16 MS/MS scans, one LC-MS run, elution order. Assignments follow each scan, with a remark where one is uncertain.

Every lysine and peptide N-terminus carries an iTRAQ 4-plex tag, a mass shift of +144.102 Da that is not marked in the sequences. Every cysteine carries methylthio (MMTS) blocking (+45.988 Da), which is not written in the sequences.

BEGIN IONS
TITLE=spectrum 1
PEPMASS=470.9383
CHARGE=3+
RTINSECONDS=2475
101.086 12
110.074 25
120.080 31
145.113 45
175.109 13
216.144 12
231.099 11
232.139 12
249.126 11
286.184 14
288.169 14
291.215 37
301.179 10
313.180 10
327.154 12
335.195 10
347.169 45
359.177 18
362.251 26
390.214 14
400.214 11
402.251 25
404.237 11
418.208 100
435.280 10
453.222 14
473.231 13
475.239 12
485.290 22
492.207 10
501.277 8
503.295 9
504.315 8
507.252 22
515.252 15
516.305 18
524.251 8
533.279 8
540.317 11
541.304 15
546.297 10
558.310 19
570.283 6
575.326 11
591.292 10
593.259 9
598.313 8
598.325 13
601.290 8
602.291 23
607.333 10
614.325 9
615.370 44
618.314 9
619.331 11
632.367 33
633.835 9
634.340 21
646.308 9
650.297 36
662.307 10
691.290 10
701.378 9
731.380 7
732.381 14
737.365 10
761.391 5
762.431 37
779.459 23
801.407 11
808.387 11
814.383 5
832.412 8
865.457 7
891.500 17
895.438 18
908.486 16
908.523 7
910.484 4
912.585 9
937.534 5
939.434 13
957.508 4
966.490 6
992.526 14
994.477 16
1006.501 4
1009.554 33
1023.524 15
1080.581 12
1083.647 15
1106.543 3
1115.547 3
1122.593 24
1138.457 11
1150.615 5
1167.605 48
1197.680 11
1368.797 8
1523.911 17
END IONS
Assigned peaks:
120.080: immonium F
291.215: y1
402.251: b3
485.290: b4-H2O
503.295: b4
614.325: b5-H2O
615.370: y4-NH3
761.391: b6-H2O
762.431: y5-NH3
779.459: y5
908.523: y6
992.526: y7-NH3
1009.554: y7
1080.581: y8
1150.615: y9-NH3
1167.605: y9
Proposed peptide: VSATEFGQRK
Match confidence: 0.75
Not ruled out: something else - 0.25

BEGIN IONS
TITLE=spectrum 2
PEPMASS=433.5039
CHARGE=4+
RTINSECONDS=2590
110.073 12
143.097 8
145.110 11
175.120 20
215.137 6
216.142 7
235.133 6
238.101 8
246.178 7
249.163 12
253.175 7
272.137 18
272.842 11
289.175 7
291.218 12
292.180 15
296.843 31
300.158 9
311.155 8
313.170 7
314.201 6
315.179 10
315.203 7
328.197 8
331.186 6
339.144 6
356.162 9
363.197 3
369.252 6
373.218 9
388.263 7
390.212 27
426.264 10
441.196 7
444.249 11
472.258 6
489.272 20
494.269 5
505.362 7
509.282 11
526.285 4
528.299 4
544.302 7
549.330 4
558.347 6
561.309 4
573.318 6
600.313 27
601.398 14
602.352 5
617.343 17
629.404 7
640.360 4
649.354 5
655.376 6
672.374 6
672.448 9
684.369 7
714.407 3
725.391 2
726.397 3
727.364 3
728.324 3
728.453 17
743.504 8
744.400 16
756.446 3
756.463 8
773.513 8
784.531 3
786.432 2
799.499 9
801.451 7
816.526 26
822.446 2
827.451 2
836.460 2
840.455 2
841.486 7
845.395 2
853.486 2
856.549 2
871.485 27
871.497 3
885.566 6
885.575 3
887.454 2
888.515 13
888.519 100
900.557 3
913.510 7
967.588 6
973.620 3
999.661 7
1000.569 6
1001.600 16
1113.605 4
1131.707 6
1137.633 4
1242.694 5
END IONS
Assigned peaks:
145.110: whole tag
175.120: y1
272.137: y2-NH3
296.843: b5+++
390.212: y3
472.258: y4-NH3
489.272: y4
549.330: b7-NH3++
558.347: KRE internal
600.313: y5-NH3
617.343: y5
756.463: b4-NH3
871.485: b5-NH3
888.515: b5
1001.600: b6
Proposed peptide: AKREDIIQVTNR
Match confidence: 0.90
Theoretical neutral mass: 1730.0043 Da; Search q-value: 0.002; Order not fixed by the main ion series: A1-D5, T10-N11

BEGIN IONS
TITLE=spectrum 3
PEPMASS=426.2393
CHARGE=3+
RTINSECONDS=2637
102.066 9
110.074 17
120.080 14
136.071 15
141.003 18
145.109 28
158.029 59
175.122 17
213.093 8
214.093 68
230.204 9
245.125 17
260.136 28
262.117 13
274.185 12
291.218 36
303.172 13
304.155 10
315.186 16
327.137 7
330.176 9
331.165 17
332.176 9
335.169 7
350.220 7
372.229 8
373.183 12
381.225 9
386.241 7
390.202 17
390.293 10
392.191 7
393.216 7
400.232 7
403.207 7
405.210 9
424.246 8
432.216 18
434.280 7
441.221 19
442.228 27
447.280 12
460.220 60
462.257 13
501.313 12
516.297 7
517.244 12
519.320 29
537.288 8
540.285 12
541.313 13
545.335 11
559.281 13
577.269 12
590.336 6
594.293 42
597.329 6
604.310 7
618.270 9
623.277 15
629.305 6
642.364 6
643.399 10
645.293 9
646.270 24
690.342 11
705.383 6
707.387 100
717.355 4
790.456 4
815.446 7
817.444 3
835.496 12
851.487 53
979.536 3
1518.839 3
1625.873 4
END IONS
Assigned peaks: no assignments
Proposed peptide: unassigned

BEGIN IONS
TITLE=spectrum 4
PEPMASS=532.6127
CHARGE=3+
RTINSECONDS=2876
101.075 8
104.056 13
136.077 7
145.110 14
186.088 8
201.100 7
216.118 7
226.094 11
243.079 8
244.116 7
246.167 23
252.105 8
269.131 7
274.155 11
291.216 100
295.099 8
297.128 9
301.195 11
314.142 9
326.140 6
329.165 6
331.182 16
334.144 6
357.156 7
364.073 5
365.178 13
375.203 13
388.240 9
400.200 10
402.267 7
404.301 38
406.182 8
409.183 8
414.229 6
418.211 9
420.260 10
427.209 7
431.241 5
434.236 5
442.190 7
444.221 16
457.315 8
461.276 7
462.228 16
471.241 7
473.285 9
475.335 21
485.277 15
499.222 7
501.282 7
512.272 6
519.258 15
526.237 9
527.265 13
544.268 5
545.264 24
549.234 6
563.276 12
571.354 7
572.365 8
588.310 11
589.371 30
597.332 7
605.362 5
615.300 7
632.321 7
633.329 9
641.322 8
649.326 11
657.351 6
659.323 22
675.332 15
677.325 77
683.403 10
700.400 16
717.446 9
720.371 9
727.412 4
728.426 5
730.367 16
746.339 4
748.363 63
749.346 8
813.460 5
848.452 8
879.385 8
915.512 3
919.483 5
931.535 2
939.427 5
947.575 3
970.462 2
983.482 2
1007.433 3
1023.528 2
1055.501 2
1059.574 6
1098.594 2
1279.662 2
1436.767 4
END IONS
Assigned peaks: no assignments
Proposed peptide: no confident match

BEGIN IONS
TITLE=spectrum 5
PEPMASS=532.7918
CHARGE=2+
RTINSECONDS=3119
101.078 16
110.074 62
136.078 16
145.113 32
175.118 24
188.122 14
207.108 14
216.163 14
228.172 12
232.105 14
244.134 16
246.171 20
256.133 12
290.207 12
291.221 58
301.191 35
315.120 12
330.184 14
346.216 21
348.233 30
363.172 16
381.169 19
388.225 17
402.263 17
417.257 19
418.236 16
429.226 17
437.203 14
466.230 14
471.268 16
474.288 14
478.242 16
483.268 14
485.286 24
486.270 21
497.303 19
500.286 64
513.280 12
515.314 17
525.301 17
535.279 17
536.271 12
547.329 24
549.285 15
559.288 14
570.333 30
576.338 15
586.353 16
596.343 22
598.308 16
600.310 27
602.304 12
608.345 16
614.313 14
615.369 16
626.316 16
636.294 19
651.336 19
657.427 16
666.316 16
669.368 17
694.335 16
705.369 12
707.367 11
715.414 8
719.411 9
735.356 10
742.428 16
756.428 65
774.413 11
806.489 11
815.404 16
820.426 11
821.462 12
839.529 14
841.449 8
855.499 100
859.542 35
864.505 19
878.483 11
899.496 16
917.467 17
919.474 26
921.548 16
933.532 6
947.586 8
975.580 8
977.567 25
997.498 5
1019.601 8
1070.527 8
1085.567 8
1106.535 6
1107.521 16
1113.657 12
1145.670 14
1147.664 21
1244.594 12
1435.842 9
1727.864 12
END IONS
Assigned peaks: no assignments
Proposed peptide: no peptide assigned

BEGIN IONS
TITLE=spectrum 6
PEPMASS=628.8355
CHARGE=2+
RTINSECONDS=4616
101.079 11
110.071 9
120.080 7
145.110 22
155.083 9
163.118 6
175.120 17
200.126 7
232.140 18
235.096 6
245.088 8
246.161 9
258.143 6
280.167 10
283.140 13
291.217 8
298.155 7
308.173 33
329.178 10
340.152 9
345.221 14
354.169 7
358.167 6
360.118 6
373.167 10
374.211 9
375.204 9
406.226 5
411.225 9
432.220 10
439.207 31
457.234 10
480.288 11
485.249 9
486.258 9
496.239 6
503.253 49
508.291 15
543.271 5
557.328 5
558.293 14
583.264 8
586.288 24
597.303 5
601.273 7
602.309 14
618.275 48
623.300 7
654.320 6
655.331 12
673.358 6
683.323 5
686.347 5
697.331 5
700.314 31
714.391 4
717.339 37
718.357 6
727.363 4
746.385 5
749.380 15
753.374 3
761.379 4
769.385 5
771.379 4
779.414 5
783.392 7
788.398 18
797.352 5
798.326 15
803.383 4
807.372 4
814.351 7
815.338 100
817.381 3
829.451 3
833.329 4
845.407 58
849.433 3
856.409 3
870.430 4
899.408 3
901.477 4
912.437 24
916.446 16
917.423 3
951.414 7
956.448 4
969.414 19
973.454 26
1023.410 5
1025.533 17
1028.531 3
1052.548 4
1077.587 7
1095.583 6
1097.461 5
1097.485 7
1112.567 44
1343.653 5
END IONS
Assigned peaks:
120.080: immonium F
145.110: whole tag
175.120: y1
232.140: b1
345.221: b2
358.167: y3-NH3
375.204: y3
457.234: y4-NH3
480.288: a3
508.291: b3
749.380: y6
912.437: y7
1025.533: y8
Proposed peptide: SIYFQVAER
Match confidence: 0.30
Not ruled out: something else - 0.70

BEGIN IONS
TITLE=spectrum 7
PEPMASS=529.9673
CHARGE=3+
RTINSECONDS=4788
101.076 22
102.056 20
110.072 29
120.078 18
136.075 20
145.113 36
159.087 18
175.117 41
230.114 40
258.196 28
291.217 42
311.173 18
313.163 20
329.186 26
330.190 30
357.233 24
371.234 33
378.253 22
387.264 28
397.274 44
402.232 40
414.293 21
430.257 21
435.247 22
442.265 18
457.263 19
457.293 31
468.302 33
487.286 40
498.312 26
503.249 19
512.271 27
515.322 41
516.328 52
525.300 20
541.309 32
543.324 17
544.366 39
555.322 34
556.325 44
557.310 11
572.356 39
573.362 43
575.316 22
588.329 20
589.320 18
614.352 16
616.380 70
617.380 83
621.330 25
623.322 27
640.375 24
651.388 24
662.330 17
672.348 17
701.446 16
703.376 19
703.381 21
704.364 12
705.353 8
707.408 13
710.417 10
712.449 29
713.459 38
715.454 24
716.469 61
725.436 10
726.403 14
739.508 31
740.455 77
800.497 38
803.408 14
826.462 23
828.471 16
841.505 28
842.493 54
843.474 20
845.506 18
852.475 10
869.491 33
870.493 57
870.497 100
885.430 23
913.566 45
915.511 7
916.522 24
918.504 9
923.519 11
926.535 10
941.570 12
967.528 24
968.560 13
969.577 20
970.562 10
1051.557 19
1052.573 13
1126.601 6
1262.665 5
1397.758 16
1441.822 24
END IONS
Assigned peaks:
102.056: immonium E
175.117: y1
258.196: b1
387.264: y3
397.274: b2-NH3
414.293: b2
442.265: b6-H2O++
468.302: b3-NH3
498.312: y4-NH3
515.322: y4
555.322: y5-NH3
572.356: y5
616.380: b4
826.462: y7-NH3
843.474: y7
Proposed peptide: LRAMERDGQLVR
Match confidence: 0.80
Not ruled out: something else - 0.20

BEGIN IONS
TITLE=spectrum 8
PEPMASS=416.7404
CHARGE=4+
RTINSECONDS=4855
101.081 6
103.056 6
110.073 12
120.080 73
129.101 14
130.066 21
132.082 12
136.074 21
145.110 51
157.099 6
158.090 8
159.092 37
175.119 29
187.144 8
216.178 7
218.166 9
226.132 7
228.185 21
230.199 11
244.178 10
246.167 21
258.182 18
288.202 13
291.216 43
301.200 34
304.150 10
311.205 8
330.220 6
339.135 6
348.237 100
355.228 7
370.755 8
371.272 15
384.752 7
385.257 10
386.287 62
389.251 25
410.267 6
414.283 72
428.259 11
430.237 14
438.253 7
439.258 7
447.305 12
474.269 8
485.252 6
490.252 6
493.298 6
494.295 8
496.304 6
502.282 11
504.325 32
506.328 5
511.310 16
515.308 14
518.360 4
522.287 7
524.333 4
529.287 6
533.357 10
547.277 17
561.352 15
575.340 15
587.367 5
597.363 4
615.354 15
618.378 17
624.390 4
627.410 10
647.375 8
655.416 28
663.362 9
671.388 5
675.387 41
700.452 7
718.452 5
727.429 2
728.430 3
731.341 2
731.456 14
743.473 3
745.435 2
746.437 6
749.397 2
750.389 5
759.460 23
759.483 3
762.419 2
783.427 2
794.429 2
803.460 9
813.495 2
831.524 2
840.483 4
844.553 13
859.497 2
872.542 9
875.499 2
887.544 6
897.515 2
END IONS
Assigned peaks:
110.073: immonium H
120.080: immonium F
145.110: whole tag
158.090: y1-NH3
159.092: immonium W
175.119: y1
218.166: a1
288.202: y2
355.228: a2
384.752: b4++
389.251: y3
493.298: b6-NH3++
533.357: KLF internal
575.340: y4
627.410: a3
655.416: b3
745.435: b10++
749.397: y6
Proposed peptide: THKLFSSWTLR
Match confidence: 0.85
Not ruled out: something else - 0.15
Theoretical neutral mass: 1662.9449 Da; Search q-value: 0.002; Order not fixed by the main ion series: T1-K3

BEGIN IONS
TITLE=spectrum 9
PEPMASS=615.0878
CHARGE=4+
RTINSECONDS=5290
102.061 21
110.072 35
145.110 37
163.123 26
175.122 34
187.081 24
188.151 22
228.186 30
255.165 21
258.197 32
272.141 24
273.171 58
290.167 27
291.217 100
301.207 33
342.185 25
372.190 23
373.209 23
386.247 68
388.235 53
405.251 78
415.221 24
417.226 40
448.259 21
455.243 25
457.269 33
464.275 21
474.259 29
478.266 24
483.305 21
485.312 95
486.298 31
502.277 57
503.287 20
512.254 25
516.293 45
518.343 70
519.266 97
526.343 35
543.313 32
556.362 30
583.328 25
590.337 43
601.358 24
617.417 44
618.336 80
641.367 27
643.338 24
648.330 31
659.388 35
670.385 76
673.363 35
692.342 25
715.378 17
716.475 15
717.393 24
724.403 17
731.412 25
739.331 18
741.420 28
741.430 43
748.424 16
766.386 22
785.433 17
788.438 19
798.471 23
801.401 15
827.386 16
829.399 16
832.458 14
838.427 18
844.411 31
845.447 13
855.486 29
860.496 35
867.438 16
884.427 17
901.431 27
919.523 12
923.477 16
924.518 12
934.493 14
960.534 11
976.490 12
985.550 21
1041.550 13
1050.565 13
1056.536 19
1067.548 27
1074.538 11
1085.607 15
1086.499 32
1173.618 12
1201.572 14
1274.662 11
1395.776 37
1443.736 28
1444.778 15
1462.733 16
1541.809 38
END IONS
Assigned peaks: no assignments
Proposed peptide: no confident match

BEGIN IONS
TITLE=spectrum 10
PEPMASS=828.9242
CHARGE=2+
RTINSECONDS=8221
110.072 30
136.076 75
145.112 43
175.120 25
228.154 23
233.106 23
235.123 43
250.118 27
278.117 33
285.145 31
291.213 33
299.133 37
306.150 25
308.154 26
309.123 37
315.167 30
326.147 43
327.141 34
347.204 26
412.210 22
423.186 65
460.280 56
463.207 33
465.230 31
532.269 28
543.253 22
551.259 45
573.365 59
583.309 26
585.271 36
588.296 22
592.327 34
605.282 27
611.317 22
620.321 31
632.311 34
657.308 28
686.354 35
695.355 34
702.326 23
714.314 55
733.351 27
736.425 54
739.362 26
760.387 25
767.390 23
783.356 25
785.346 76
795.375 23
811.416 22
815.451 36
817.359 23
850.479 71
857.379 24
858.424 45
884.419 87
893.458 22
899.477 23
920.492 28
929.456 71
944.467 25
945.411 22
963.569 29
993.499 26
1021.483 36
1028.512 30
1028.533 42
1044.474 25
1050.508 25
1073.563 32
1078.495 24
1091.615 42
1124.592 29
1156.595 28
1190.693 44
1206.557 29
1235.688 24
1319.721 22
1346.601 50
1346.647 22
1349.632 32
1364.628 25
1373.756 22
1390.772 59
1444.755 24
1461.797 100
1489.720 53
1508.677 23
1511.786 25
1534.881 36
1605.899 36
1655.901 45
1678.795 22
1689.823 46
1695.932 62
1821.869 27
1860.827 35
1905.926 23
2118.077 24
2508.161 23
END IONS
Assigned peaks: no assignments
Proposed peptide: no confident match

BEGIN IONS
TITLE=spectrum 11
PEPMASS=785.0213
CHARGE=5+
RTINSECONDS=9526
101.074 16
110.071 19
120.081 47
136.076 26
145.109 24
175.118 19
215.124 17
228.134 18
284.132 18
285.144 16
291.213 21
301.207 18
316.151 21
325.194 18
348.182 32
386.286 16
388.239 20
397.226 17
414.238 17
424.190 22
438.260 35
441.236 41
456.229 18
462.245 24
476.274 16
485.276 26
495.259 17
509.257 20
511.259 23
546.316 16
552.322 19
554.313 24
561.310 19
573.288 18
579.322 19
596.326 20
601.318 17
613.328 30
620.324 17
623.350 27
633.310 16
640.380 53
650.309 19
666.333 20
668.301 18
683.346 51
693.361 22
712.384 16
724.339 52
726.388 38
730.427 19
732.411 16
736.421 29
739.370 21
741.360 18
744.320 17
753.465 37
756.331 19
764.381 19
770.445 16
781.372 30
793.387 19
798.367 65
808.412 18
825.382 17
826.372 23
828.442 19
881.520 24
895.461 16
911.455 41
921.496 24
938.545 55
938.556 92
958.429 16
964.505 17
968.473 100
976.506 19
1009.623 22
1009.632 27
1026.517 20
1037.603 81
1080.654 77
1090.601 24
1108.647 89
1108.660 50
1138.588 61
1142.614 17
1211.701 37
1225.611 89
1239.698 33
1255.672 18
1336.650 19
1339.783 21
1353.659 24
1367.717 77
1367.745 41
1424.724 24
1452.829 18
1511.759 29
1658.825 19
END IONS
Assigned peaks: no assignments
Proposed peptide: none found

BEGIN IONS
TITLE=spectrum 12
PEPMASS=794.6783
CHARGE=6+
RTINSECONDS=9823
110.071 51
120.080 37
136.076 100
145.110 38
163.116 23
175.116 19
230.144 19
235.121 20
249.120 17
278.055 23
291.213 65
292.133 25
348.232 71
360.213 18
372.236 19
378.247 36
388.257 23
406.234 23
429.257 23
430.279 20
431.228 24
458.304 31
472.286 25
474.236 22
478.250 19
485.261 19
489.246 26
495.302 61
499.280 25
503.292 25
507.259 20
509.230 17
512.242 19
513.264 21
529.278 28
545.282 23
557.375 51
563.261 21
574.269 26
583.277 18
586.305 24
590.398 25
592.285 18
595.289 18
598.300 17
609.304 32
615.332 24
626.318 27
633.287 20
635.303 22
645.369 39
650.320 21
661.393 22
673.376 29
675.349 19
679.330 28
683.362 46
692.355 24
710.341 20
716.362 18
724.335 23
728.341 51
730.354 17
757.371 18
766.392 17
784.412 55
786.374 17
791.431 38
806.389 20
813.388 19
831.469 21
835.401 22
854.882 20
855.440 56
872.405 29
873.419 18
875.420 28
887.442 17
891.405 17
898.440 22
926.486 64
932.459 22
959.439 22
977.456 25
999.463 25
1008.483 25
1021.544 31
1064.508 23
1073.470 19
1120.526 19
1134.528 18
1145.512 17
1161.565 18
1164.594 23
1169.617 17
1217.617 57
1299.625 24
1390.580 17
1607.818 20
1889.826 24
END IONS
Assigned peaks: no assignments
Proposed peptide: no confident match

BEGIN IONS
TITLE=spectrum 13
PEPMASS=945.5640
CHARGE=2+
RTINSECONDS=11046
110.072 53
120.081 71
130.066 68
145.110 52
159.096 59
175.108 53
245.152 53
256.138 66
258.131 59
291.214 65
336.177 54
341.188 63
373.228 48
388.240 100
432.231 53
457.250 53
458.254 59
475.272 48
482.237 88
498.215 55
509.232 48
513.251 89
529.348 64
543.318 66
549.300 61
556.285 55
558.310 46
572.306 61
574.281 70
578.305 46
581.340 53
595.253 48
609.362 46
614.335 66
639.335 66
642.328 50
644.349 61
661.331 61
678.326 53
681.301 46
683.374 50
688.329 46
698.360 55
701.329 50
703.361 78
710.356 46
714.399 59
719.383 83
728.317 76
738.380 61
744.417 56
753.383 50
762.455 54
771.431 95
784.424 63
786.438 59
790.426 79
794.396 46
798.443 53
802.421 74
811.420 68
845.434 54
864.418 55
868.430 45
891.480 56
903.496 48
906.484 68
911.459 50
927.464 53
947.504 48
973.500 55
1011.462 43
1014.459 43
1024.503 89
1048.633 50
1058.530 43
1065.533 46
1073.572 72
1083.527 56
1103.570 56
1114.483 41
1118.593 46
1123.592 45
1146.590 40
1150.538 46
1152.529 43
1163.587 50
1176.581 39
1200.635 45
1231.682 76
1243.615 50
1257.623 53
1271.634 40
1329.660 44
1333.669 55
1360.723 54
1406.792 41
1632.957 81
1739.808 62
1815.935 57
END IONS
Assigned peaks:
120.081: immonium F
145.110: whole tag
1048.633: b6
1231.682: y10
1360.723: y11
1632.957: y12
Proposed peptide: IKELFELIQAELR
Match confidence: 0.35
Not ruled out: something else - 0.65

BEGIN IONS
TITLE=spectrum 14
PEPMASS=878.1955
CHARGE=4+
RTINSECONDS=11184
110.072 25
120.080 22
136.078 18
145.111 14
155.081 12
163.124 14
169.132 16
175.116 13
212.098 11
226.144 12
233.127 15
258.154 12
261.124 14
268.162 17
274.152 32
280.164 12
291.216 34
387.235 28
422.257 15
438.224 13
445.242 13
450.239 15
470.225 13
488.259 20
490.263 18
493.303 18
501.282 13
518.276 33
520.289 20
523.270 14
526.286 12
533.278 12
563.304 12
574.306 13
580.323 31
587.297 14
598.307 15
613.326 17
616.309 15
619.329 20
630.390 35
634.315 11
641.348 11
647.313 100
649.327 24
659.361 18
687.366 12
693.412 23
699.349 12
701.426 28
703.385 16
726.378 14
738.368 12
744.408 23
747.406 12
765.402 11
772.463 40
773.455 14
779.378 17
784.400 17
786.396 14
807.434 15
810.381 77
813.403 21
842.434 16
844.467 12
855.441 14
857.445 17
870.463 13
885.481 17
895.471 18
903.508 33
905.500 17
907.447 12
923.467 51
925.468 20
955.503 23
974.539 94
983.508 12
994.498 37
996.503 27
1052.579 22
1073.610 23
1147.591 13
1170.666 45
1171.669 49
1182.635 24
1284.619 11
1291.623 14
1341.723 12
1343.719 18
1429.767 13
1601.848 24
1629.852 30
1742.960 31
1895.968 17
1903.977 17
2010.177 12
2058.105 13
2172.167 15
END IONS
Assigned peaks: no assignments
Proposed peptide: unknown

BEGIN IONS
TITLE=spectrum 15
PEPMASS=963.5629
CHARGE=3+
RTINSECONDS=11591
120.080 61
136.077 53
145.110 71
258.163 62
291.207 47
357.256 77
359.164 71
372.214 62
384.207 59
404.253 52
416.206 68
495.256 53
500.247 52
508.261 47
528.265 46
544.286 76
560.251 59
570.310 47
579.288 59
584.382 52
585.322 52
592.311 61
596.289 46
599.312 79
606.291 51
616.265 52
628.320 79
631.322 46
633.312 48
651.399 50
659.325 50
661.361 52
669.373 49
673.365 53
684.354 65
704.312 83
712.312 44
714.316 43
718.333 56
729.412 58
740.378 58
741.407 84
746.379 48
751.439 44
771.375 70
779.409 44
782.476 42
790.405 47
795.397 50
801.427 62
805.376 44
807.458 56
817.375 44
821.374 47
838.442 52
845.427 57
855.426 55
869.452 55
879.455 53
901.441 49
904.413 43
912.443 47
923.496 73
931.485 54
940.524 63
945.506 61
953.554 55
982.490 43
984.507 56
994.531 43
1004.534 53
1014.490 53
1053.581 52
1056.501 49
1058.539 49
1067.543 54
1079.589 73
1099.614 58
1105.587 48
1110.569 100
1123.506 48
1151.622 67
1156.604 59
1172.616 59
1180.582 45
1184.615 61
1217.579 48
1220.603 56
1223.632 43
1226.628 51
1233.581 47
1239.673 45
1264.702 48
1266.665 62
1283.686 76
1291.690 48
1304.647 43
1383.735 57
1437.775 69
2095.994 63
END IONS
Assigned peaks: no assignments
Proposed peptide: unknown

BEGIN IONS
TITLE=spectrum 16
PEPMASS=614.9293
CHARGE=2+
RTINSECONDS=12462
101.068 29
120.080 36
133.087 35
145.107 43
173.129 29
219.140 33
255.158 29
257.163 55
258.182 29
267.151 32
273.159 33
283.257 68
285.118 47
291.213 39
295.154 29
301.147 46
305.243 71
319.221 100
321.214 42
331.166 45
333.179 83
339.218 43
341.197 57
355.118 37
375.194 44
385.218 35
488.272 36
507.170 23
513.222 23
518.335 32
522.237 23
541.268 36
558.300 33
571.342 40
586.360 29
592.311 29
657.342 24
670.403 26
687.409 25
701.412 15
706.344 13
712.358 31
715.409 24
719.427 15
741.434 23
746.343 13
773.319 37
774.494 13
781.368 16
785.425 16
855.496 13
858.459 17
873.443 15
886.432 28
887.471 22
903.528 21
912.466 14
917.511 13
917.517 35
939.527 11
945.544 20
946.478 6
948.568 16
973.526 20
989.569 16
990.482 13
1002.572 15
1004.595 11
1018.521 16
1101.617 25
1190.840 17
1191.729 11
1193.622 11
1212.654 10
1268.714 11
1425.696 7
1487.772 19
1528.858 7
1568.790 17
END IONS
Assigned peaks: no assignments
Proposed peptide: not identified

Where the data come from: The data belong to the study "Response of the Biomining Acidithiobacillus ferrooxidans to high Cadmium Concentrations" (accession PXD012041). organism=Acidithiobacillus ferrooxidans ATCC 53993. Cells washed, sonicated; proteins precipitated, reduced (TCEP), alkylated (MMTS), trypsin-digested, iTRAQ 4-plex labelled (114 control, 115 adapted 100 mM CdSO4, 116 75 mM CdSO4 shock), pooled; nanoLC C18 250 min gradient, TripleTOF 5600 IDA. Experimental condition: strain: ATCC 53993; material: cells; itraq mix: control (114), adapted to 100 mM CdSO4 (115), 60 min shock in 75 mM CdSO4 (116). Protein cleavage by trypsin. These spectra were measured on TripleTOF 5600.